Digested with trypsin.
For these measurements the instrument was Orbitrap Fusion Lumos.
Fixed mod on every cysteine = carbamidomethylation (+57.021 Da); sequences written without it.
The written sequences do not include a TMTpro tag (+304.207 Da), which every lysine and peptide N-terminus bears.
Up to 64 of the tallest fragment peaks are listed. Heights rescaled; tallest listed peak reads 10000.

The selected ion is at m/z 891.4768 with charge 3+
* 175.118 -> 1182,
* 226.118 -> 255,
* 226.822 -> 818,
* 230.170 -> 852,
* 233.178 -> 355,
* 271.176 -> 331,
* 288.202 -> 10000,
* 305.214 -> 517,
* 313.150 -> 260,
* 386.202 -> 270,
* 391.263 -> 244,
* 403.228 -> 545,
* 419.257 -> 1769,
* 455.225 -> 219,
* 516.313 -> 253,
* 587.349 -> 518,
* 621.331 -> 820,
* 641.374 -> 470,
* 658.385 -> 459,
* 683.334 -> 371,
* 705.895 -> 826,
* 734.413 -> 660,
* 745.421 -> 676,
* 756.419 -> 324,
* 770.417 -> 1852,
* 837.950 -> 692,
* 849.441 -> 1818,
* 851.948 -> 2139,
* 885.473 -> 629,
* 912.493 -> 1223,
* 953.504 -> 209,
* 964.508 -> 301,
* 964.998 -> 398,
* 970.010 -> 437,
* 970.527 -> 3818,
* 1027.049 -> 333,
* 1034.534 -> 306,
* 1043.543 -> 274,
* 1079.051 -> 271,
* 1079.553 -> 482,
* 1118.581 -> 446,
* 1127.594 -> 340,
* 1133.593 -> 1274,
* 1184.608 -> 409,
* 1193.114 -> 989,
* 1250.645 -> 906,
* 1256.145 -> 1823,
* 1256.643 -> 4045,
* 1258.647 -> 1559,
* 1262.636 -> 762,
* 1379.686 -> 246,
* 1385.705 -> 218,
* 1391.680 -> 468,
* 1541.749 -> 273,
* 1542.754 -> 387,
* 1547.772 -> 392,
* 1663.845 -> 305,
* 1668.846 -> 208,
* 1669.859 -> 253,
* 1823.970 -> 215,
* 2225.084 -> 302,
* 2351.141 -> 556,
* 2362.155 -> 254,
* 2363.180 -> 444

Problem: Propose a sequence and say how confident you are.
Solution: NW[Oxidation]IDKEEYPQSAAIDLR (fairly confident, 90%)

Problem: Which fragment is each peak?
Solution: y2+ at 288.202, y9+ at 970.527, b8++ at 851.948, b7++ at 770.417, b4+ at 849.441, b1+ at 419.257, y10+ at 1133.593, y13++ at 912.493, y1+ at 175.118, b15++ at 1193.114, b6++ at 705.895, b2+ at 621.331, y11+ at 1262.636, y7+ at 745.421, b3+ at 734.413, p-H2O+++ at 885.473, y3+ at 403.228, y5+ at 587.349, intact tag at 305.214, b13++ 13C at 1079.553, b5++ at 641.374, y12+ at 1391.680, y6+ at 658.385, y16-H2O++ at 1118.581, y14++ at 970.010, b15-NH3++ at 1184.608, y16++ at 1127.594, y2-NH3+ at 271.176, b12-H2O++ at 1034.534, b10++ at 964.508, b12++ at 1043.543, b13++ at 1079.051, y3-NH3+ at 386.202, internal-PQS at 313.150, internal-PQ at 226.118, y4+ at 516.313, a1+ at 391.263, internal-PQSAA at 455.225, y13+ at 1823.970, y9-NH3+ at 953.504

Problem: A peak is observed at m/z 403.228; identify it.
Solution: m/z 403.228 represents y3+, namely the last 3 residues (DLR), charge 1+.

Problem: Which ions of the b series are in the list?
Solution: b1, b2, b3, b4, b5, b6, b7, b8, b10, b12, b13 and b15.